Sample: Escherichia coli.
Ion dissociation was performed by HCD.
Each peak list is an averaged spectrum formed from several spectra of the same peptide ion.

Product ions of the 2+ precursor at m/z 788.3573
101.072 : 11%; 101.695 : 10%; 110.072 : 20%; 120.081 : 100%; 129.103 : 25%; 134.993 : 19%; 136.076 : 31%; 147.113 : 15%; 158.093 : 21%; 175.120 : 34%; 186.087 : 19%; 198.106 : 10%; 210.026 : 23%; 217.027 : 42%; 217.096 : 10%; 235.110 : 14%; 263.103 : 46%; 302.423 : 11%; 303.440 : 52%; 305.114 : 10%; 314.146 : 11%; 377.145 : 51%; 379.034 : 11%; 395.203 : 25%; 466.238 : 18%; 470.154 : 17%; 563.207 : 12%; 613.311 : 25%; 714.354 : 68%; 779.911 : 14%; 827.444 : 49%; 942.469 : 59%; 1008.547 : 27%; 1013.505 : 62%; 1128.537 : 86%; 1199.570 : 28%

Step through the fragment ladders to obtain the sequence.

At charge 2+, a precursor m/z of 788.3573 gives a neutral mass of 1574.700 Da.

y series, read from the C-terminus, starting from water plus a proton (19.018):
y1 175.120: +156.102 = R
y3 395.203: +220.083 = a gap consistent with G + Y
y4 466.238: +71.035 = A
y5 613.311: +147.073 = F
y6 714.354: +101.043 = T
y7 827.444: +113.090 = L/I
y8 942.469: +115.025 = D
y9 1013.505: +71.036 = A
y10 1128.537: +115.032 = D
y11 1199.570: +71.033 = A
Whole peptide (MH+) minus the last y ion: 376.14 = a stretch that the mass alone does not identify

b series, reading in from the N-terminus, initial value a proton (1.007):
b2 263.103: +262.096 = a gap consistent with D + F, or M + M
b3 377.145: +114.042 = N
b ion 563.207: +186.062 = a gap consistent with W, or A + D, or E + G

These steps get as far as {262.096}NADADLTFA{220.083}R, leaving the gaps open. L stands for leucine or isoleucine, which have the same mass.

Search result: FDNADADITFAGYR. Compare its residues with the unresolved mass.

262.096: FD, 262.095 by calculation
220.083: GY, 220.085 by calculation
Whole peptide: calculated 1574.700 Da, measured 1574.700.

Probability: 99%
Assigned peaks:
m/z 120.081: immonium F
m/z 136.076: immonium Y
m/z 158.093: y1-NH3
m/z 175.120: y1
m/z 186.087: NA internal
m/z 235.110: a2
m/z 263.103: b2
m/z 377.145: b3
m/z 395.203: y3
m/z 466.238: y4
m/z 563.207: b5
m/z 613.311: y5
m/z 714.354: y6
m/z 827.444: y7
m/z 942.469: y8
m/z 1013.505: y9
m/z 1128.537: y10
m/z 1199.570: y11